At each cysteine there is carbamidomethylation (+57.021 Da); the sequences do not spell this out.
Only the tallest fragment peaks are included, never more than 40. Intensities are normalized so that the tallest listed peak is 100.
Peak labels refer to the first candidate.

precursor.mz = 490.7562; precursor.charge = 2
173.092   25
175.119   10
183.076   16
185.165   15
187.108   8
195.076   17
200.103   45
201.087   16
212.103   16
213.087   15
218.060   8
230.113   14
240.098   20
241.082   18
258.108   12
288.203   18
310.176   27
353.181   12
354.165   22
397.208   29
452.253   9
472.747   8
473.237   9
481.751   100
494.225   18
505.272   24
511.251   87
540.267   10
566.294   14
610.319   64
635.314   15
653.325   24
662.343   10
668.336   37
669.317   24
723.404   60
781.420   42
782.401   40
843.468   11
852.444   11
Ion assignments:
* 481.751 = precursor-H2O 2+
* 511.251 = y4
* 610.319 = y5
* 723.404 = y6
* 397.208 = y3
* 310.176 = y2
* 653.325 = b6-H2O
* 354.165 = b3-NH3
* 240.098 = b2-H2O
* 494.225 = y4-NH3
* 241.082 = b2-NH3
* 566.294 = b5-H2O
* 230.113 = a2
* 258.108 = b2
* 353.181 = b3-H2O
* 852.444 = y7
* 452.253 = b4-H2O
Sequence: QELVNSYK
Assignment confidence: 99%
Mods: none | Theoretical neutral mass: 979.4975 Da | Error: +0.4 ppm | Share of listed intensity explained: 55% | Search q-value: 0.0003 | Source protein: Large ribosomal subunit protein uL10 (rplJ, O67760) | Protein positions: 26-33 | Species: Aquifex aeolicus | Residues whose order the peaks leave open: Y7-K8

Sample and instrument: Sample species: Aquifex aeolicus. Sample details: strain: VF5; material: cells; medium: SME mineral medium with thiosulfate under H2/CO2; time: late exponential phase; extract: total protein extract (5% SDS), S-Trap digestion. The protease used was trypsin. Instrument: Q Exactive (fragmentation by HCD).